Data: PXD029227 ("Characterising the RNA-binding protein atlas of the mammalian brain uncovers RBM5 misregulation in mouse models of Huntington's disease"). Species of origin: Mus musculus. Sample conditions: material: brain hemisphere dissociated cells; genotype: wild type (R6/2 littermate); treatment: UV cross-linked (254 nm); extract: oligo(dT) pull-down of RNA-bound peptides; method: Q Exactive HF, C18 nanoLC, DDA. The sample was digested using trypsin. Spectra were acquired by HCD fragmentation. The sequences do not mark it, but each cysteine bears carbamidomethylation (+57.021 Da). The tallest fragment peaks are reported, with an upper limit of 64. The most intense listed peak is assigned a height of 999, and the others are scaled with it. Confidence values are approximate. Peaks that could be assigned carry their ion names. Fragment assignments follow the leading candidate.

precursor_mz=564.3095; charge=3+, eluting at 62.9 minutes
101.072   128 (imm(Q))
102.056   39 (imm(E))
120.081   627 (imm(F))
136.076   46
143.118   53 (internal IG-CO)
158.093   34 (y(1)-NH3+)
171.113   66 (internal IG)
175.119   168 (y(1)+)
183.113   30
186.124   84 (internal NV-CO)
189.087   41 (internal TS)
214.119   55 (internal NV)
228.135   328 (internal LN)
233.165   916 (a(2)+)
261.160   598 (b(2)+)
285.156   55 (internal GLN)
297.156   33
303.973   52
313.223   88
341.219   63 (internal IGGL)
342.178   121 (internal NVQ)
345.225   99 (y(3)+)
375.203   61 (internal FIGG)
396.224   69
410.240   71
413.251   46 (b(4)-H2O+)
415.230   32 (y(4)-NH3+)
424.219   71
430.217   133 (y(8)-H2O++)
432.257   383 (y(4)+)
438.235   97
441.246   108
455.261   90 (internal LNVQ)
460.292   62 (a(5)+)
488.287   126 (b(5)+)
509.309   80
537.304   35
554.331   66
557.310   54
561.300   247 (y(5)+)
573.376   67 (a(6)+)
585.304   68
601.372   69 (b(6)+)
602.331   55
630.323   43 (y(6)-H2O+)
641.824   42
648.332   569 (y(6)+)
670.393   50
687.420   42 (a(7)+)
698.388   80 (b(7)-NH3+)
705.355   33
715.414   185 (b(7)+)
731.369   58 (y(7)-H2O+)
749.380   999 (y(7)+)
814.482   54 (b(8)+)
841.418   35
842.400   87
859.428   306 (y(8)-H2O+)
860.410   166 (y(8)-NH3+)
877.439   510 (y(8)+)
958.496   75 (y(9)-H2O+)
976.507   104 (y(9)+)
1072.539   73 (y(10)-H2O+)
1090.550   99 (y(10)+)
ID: LFIGGLNVQTSESGLR [99%]
Elemental formula: C74H123N21O24
Mass error: +1.0 ppm
Share of listed intensity explained: 87%
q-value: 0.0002
From protein: Heterogeneous nuclear ribonucleoprotein A0 (Hnrnpa0, Q9CX86)
Position in protein: 9-24
Neutral mass: 1689.907 Da
Residues the ladder does not order: L1-F2, I3-G5, G14-L15